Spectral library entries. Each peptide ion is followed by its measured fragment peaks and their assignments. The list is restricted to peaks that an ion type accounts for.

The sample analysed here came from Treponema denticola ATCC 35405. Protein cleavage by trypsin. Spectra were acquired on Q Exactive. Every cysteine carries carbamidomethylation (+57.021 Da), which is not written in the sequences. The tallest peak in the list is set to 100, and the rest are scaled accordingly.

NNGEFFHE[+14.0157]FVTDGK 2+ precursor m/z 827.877
204.13=100.0 "y2+"
129.10=78.4 "y1-H2O+"
120.08=59.8 "imm. F"
229.09=50.2 "b2+"
420.21=43.8 "y4+"
319.16=37.7 "y3+"
147.11=35.3 "y1+"
428.19=34.1 "internal FHE[+14.0157]"
212.07=31.1 "b2-NH3+"
130.09=28.3 "y1-NH3+"
281.12=26.9 "internal HE[+14.0157]"
946.46=25.0 "y8+"
666.35=24.7 "y6+"
809.40=24.0 "y7+"
519.28=20.8 "y5+"
186.12=20.2 "y2-H2O+"
286.11=20.0 "b3+"
269.09=19.4 "b3-NH3+"
575.26=16.8 "internal FFHE[+14.0157]"
527.26=16.0 "internal HE[+14.0157]FV"
285.13=15.9 "internal FH"
398.13=15.7 "b4-NH3+"
432.20=14.7 "internal FFH"
410.18=14.6 "internal FHE[+14.0157]-H2O"
1093.53=12.4 "y9+"
415.16=12.0 "b4+"
402.20=11.9 "y4-H2O+"
818.35=10.8 "a7+"
187.11=10.1 "y2-NH3+"
989.42=10.0 "b8+"
846.35=9.5 "b7+"
972.38=9.2 "b8-NH3+"
1136.48=8.8 "b9+"
172.07=8.8 "internal NG"
201.12=8.6 "internal VT"
473.74=8.4 "y8++"
301.11=8.4 "internal NGE"
547.27=8.3 "y9++"
187.07=8.2 "internal GE"
ID confidence: probable, 90%